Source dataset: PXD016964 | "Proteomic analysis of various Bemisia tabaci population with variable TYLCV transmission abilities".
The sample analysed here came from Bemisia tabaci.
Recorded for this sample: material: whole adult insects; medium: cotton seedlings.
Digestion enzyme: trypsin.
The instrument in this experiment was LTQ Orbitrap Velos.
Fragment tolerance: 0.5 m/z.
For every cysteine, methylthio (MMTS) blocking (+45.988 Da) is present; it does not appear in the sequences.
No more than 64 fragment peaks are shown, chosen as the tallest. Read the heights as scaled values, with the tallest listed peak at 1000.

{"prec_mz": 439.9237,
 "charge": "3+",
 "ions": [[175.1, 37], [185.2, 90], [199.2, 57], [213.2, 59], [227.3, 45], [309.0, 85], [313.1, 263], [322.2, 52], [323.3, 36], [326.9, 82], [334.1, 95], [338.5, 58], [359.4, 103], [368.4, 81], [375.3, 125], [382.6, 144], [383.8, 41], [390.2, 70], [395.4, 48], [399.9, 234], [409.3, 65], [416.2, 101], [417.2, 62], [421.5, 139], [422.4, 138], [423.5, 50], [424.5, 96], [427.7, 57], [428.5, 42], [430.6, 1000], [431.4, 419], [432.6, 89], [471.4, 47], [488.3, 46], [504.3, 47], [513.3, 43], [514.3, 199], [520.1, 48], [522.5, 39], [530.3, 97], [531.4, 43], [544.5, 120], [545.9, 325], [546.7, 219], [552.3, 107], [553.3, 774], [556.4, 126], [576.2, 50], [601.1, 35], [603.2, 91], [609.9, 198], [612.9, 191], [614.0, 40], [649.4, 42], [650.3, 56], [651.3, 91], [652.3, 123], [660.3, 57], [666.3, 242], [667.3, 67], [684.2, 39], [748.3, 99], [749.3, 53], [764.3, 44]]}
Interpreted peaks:
- 175.1: y1+
- 552.3: y4+
- 666.3: y5+
- 334.1: y5++
- 609.9: y10++
- 213.2: b2+
- 652.3: b6+
- 326.9: b6++
- 185.2: a2+
- 553.3: b5+ or y9++
- 667.3: y5+ iso1
Best match: VLKDPVNLTYR (almost certain)
Mods: none | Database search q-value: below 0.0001 | Taxon: Bemisia tabaci | Observed mass: 1316.749 Da | Order not shown by the fragments: K3-V6, L8-Y10